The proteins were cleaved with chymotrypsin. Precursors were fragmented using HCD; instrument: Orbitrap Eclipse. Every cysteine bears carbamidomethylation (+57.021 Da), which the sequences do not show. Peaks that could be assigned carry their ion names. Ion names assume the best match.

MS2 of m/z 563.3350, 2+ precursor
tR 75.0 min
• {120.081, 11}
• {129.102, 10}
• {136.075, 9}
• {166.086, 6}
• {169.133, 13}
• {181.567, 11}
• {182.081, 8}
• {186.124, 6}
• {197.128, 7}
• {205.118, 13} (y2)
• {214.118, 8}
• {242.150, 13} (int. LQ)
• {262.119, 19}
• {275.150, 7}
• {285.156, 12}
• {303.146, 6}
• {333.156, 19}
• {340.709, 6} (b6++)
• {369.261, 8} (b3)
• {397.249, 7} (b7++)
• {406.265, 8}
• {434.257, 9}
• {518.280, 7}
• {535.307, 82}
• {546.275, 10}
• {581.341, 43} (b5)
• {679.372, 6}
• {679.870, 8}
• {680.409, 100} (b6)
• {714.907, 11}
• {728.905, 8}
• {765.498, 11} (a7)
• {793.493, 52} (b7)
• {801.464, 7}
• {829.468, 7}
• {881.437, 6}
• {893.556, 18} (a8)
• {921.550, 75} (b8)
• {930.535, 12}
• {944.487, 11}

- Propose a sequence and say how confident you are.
  RVLPDVLQVS
P(correct): 99%

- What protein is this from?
  Immunoglobulin superfamily member 8 (IGSF8, Q969P0), residues 147 to 156.

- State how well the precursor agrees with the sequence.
  A theoretical m/z of 563.3350 puts the error at +0.1 ppm.